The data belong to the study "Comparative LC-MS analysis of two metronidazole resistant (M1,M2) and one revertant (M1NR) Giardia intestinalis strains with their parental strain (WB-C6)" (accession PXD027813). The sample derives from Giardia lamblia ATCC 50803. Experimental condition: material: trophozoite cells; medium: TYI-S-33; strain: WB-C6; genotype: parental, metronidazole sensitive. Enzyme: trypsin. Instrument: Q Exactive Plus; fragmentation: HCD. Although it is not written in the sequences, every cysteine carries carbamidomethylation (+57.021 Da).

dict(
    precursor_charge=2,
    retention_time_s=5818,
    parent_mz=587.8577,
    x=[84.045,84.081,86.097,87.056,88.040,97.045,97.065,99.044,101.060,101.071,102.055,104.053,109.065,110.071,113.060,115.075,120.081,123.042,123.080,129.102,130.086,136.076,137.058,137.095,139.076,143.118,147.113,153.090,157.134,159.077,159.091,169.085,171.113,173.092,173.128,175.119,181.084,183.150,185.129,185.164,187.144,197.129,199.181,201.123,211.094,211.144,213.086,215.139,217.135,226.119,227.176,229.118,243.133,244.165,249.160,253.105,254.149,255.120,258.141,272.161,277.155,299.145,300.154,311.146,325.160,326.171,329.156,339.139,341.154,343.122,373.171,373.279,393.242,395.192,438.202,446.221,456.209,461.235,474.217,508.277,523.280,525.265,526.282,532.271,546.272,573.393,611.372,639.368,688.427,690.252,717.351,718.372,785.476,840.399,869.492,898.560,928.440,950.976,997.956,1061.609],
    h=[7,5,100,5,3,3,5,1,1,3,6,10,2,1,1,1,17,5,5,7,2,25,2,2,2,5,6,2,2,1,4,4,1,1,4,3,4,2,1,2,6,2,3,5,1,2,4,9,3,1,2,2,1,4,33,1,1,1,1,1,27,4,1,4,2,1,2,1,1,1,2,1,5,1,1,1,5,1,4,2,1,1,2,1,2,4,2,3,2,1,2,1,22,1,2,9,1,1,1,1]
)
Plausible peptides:
  IYLPDLSLLK (confidence 99%)
Modifications: none
Precursor mass error: -0.1 ppm
Explained intensity: 58%
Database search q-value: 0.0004
Protein match: Uncharacterized protein (GL50803_0016256, A8B974)
Residues: 510-519
Species: Giardia intestinalis
Order taken from the database: I1-Y2, L6-S7
Annotation: 84.081 [Imm-K-17]; 86.097 [Imm-L/I]; 88.040 [Imm-D]; 129.102 [y1-18]; 130.086 [y1-17]; 136.076 [Imm-Y]; 147.113 [y1]; 173.128 [internal LS-28]; 183.150 [internal LP-28]; 199.181 [internal LL-28]; 201.123 [internal LS]; 211.144 [internal LP]; 213.086 [internal PD]; 227.176 [internal LL]; 229.118 [internal DL]; 249.160 [a2]; 277.155 [b2]; 326.171 [internal LPD]; 373.279 [y3]; 393.242 [y7^2]; 573.393 [y5]; 639.368 [internal PDLSLL]; 688.427 [y6]; 785.476 [y7]; 898.560 [y8]